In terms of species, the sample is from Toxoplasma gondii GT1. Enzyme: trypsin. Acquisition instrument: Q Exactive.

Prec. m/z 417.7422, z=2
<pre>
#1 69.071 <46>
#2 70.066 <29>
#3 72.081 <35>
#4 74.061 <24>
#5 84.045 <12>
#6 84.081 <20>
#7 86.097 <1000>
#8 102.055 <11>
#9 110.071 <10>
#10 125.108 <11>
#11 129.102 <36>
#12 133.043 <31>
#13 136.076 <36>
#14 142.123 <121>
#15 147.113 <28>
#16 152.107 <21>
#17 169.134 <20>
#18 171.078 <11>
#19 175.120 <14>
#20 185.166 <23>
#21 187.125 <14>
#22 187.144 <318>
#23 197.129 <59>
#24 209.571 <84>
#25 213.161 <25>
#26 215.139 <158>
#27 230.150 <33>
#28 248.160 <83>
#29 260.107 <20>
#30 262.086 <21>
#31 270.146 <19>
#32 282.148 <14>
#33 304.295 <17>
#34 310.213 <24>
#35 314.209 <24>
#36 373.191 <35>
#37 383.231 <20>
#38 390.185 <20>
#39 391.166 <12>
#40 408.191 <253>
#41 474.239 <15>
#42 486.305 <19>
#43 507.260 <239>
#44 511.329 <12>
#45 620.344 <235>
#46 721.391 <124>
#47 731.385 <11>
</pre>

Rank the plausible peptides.
ITIVC(cam)TK
Assignment confidence: secure

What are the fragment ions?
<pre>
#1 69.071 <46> [none]
#2 70.066 <29> [none]
#3 72.081 <35> [immonium V]
#4 74.061 <24> [immonium T]
#5 84.045 <12> [none]
#6 84.081 <20> [immonium K-NH3]
#7 86.097 <1000> [immonium L/I]
#8 102.055 <11> [none]
#9 110.071 <10> [none]
#10 125.108 <11> [none]
#11 129.102 <36> [y(1)-H2O]
#12 133.043 <31> [immonium C(cam)]
#13 136.076 <36> [none]
#14 142.123 <121> [none]
#15 147.113 <28> [y(1)]
#16 152.107 <21> [none]
#17 169.134 <20> [none]
#18 171.078 <11> [none]
#19 175.120 <14> [none]
#20 185.166 <23> [internal-IV-CO]
#21 187.125 <14> [none]
#22 187.144 <318> [a(2)]
#23 197.129 <59> [b(2)-H2O]
#24 209.571 <84> [none]
#25 213.161 <25> [internal-IV]
#26 215.139 <158> [b(2)]
#27 230.150 <33> [y(2)-H2O]
#28 248.160 <83> [y(2)]
#29 260.107 <20> [internal-VC(cam)]
#30 262.086 <21> [internal-C(cam)T]
#31 270.146 <19> [none]
#32 282.148 <14> [none]
#33 304.295 <17> [none]
#34 310.213 <24> [b(3)-H2O]
#35 314.209 <24> [internal-TIV]
#36 373.191 <35> [internal-IVC(cam)]
#37 383.231 <20> [none]
#38 390.185 <20> [y(3)-H2O]
#39 391.166 <12> [y(3)-NH3]
#40 408.191 <253> [y(3)]
#41 474.239 <15> [internal-TIVC(cam)]
#42 486.305 <19> [none]
#43 507.260 <239> [y(4)]
#44 511.329 <12> [none]
#45 620.344 <235> [y(5)]
#46 721.391 <124> [y(6)]
#47 731.385 <11> [none]
</pre>

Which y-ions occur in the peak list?
y1, y2, y3, y4, y5 and y6.